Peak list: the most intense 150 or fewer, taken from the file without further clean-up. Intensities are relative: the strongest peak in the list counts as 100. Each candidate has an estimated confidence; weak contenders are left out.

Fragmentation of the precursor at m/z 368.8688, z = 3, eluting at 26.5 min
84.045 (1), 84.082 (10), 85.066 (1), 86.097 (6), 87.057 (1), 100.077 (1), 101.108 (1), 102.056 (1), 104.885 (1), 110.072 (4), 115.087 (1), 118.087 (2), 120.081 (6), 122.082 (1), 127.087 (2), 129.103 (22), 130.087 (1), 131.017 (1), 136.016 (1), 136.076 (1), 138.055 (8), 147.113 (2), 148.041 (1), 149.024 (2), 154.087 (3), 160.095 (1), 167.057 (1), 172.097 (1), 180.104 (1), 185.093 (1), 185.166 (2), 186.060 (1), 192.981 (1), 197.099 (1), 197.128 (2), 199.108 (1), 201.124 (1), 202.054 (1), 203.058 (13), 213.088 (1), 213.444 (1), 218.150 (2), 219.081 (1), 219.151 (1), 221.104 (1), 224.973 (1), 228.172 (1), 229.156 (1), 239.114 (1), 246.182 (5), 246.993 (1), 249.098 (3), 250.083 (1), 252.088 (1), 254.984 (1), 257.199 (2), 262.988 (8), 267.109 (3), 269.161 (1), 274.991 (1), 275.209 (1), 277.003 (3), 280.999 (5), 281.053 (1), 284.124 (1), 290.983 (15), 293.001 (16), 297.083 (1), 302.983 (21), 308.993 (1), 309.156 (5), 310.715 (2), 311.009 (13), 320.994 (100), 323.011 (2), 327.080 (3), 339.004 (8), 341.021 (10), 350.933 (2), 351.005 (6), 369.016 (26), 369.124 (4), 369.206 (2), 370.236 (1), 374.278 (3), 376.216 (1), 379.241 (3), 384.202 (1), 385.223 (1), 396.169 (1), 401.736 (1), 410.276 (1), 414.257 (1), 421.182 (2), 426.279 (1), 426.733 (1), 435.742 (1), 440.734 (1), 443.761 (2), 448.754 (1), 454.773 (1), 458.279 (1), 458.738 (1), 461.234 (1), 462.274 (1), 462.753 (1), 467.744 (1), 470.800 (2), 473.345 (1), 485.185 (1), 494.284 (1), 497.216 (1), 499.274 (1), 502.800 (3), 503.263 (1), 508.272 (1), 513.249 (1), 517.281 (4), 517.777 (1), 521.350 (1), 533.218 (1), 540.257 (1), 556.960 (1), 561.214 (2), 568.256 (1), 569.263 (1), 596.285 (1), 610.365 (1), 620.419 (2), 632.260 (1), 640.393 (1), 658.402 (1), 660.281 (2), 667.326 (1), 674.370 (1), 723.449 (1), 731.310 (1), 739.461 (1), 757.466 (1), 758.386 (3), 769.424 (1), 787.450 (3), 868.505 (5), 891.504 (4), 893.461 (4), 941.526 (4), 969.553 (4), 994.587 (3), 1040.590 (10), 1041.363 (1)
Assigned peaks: y1 at 118.087; y2 at 246.182; y3 at 374.278; y4 at 473.345; y5 at 620.419; y5 2+ at 310.715; y6 at 757.466; y6 2+ at 379.241; y7 2+ at 443.761; y8 2+ at 517.281; b2 at 219.081; b4 at 485.185; b5 at 632.260; y1-H2O at 100.077; y2-H2O at 228.172; y2-NH3 at 229.156; y7-H2O at 868.505; y8-CH4SO at 969.553; y8-H2O 2+ at 508.272; b3-CH4SO at 284.124; b4-CH4SO at 421.182; b5-CH4SO at 568.256; b6-CH4SO at 667.326; E-H2O immonium at 84.045; K-NH3 immonium at 84.082; K immonium at 101.108; E immonium at 102.056; H immonium at 110.072; F immonium at 120.081
First choice: AM[Oxidation]EHFVKKV, 90%
Mods: oxidation on M2; Elemental formula: C50H81N13O13S; Monoisotopic mass: 1103.5798 Da; Precursor error: +4.4 ppm; Matched intensity: 13%; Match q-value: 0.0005; Organism: Homo sapiens

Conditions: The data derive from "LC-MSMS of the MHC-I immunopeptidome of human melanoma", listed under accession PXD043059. Sample: Homo sapiens. Conditions of this sample: extract: MHC class I immunoprecipitated peptides. No protease was added before measurement. For these measurements the instrument was orbitrap.